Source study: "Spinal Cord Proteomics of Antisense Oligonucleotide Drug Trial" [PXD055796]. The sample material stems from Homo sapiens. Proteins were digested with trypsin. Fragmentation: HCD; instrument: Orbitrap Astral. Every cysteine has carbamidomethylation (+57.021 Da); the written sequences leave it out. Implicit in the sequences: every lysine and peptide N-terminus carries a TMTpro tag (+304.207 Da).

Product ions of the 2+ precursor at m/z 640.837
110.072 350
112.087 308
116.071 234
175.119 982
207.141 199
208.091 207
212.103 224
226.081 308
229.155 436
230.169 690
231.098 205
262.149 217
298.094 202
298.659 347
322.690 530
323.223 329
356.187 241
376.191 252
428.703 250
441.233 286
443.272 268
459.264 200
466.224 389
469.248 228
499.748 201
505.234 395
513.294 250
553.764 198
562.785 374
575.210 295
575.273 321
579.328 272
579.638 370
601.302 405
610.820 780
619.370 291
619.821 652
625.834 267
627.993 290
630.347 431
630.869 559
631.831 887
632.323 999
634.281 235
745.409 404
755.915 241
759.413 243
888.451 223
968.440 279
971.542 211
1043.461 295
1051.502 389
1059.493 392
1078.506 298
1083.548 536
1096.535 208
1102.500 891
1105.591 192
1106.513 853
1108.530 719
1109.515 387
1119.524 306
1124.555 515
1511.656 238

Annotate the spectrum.
112.087 (imm. R-NH3), 175.119 (y1+), 262.149 (y2+), 376.191 (y3+), 505.234 (y4+), 631.831 (p-H2O++), 632.323 (p-NH3++), 634.281 (y5+), 759.413 (b3-NH3+), 888.451 (b4-NH3+)

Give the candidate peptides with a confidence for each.
WREENSR
Chance of being right: 98%

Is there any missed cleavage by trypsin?
1, C-terminal to R2.

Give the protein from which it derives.
ER membrane protein complex subunit 2 (EMC2, Q15006), residues 22 to 28.

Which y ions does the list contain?
y1, y2, y3, y4 and y5.

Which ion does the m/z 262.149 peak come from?
For m/z 262.149, the assignment is y2+: the last 2 residues (SR), charge 1+.